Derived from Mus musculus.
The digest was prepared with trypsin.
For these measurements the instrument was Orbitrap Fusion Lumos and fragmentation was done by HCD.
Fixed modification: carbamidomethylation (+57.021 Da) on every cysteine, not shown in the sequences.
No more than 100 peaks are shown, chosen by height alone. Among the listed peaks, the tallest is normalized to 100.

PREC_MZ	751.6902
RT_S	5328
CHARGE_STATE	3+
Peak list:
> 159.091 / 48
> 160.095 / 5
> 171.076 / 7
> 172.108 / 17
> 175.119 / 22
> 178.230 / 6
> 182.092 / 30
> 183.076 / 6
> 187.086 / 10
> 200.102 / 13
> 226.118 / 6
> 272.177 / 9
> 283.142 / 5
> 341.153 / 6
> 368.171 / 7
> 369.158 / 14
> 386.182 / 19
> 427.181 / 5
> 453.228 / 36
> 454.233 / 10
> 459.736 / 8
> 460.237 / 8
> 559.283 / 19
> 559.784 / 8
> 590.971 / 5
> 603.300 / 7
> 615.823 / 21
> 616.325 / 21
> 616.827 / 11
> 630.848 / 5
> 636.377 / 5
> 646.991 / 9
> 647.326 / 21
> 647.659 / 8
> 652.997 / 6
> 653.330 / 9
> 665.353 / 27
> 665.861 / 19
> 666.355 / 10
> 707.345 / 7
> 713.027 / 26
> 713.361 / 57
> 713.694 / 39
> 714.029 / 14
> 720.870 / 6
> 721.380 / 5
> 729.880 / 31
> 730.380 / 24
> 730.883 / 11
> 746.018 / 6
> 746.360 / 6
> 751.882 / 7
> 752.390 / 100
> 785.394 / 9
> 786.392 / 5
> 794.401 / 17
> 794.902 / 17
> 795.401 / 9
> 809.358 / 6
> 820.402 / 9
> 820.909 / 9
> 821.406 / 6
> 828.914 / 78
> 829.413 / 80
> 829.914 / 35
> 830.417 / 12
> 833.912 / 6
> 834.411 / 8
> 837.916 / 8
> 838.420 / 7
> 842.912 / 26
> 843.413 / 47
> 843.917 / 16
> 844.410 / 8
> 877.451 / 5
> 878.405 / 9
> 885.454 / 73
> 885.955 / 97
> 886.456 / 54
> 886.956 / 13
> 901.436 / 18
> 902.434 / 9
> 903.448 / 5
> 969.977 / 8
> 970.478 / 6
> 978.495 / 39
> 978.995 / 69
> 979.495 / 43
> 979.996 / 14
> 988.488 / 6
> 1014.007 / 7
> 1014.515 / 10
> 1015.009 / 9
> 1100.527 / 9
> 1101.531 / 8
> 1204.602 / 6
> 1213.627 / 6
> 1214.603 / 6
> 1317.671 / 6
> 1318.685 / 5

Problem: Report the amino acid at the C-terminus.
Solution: Arginine, symbol R.

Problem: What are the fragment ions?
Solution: y1+ at 175.119; y3+ at 453.228; y7++ at 459.736; y9++ at 559.283; y10++ at 615.823; y11++ at 665.353; y12++ at 729.880; y13++ at 794.401; b2+ at 200.102; b3+ at 386.182; b14++ at 843.413; y7-NH3+ at 901.436; y9-NH3+ at 1100.527; y10-NH3+ at 1213.627; y12-H2O++ at 720.870; y13-H2O++ at 785.394; y14-H3PO4++ at 828.914; y15-H3PO4++ at 885.454; y16-H3PO4++ at 978.495; y17-H3PO4++ at 1014.007; b2-H2O+ at 182.092; b2-NH3+ at 183.076; b3-H2O+ at 368.171; b3-NH3+ at 369.158; a2+ at 172.108; precursor-NH3+++ at 746.018; QP internal at 226.118; imm. W at 159.091; imm. W 13C at 160.095; y3+ 13C at 454.233; y7++ 13C at 460.237; y9++ 13C at 559.784; y10++ 13C at 616.325; y10++ 13C2 at 616.827; y12++ 13C at 730.380; y12++ 13C2 at 730.883; y13++ 13C at 794.902; y13++ 13C2 at 795.401; y14-H3PO4++ 13C at 829.413; y14-H3PO4++ 13C2 at 829.914; y14-H3PO4++ 13C3 at 830.417; b14++ 13C at 843.917; y15-H3PO4++ 13C at 885.955; y15-H3PO4++ 13C2 at 886.456; y15-H3PO4++ 13C3 at 886.956; y7-NH3+ 13C at 902.434; y16-H3PO4++ 13C at 978.995; y16-H3PO4++ 13C2 at 979.495; y16-H3PO4++ 13C3 at 979.996; y17-H3PO4++ 13C at 1014.515; y17-H3PO4++ 13C2 at 1015.009; y9-NH3+ 13C at 1101.531

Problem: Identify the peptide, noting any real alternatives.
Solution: QAWLS(ph)EEVLAQPRPDMFR
ID confidence: almost certain, 99%

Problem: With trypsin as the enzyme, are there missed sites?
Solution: Count: 0.

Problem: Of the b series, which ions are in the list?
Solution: b2, b3 and b14.